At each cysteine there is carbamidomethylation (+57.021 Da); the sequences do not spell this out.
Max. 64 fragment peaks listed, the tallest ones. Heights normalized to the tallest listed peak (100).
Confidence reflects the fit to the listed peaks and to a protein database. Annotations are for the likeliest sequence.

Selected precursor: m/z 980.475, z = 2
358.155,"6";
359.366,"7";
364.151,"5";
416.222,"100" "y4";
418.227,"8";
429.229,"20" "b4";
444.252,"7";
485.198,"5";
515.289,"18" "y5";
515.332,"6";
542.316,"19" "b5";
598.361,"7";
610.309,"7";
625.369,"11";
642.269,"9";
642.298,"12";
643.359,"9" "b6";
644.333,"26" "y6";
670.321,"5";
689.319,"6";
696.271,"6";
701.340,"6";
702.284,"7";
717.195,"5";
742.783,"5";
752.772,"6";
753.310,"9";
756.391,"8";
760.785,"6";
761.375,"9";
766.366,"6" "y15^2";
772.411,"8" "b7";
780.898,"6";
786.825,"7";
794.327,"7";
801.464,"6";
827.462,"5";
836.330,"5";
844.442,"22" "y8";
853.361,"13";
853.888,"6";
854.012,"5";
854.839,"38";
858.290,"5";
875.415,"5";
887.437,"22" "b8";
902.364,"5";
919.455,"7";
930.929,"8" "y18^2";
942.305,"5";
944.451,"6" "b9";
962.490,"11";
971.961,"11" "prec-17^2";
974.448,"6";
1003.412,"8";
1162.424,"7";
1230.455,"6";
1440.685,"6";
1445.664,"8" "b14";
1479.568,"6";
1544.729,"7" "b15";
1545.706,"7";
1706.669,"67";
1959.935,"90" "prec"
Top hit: VSLEITEDGGDSIEVPGSR (prob. 99%)
Modified residues: none; Chemical formula: C81H134N22O34; Monoisotopic mass: 1958.9433 Da; Bond coverage: 11 of 18; Precursor neutral mass: 1958.935 Da; Residues whose order the peaks leave open: S2-E4, G10-D11, S12-I13, P16-R19

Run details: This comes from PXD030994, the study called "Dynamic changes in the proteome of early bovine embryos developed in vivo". The material is from Bos taurus. The study follows proteome changes across preimplantation development of bovine embryos produced in vivo in superovulated, inseminated donor cows. Pools of embryos at successive stages (8-12 cell, morula, compact morula, blastocyst in these runs) were compared by label-free spectral counting, with pairwise comparisons between consecutive stages. Sample details: strain: Holstein (donor dams); material: pooled embryos; setting: developed in vivo; time: blastocyst. Proteolytic enzyme: trypsin. What were the spectra measured on? timsTOF Pro.